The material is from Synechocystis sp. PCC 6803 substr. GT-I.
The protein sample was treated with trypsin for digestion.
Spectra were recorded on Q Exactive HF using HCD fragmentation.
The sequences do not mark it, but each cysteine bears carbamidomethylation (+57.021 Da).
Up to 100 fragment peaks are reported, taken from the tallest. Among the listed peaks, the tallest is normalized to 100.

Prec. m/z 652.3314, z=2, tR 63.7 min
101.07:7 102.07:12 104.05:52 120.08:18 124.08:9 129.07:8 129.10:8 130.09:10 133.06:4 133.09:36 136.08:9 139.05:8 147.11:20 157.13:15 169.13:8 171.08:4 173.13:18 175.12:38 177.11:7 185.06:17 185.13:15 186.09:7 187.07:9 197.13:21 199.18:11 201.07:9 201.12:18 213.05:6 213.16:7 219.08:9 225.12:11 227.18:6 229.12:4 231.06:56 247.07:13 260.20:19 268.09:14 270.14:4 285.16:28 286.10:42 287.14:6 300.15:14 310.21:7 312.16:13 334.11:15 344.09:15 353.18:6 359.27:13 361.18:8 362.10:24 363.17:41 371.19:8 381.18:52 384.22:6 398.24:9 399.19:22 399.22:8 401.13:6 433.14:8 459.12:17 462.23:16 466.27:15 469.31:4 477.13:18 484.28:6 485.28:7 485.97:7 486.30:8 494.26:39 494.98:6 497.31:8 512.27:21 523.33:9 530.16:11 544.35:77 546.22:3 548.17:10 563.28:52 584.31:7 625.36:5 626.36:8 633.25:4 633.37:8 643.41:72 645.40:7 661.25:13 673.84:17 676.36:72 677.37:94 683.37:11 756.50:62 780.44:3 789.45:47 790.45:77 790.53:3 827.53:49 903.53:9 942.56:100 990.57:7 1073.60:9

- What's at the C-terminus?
  Lysine (K).

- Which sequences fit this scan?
  1. DN(deam)MDALVGQVLK, near certain

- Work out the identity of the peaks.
  y9 942.56, y5 544.35, y6 643.41, y7 756.50, b2 231.06, imm(M) 104.05, y8 827.53, internal VGQ 285.16, b3 362.10, y1 147.11, y2 260.20, b4 477.13, b4-18 459.12, a3 334.11, b3-18 344.09, internal DAL 300.15, y3 359.27, b6 661.25, b5-18 530.16, y1-17 130.09, b5 548.17, y10 1073.60, internal LVGQ 398.24, y1-18 129.10, internal DALV 399.22, internal N(deam)MDA 433.14, imm(Q) 101.07, b2-18 213.05, internal VGQV 384.22, y4-18 469.31, a6 633.25

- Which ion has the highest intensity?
  At m/z 942.56: y9, corresponding to the last 9 residues (DALVGQVLK), charge 1+.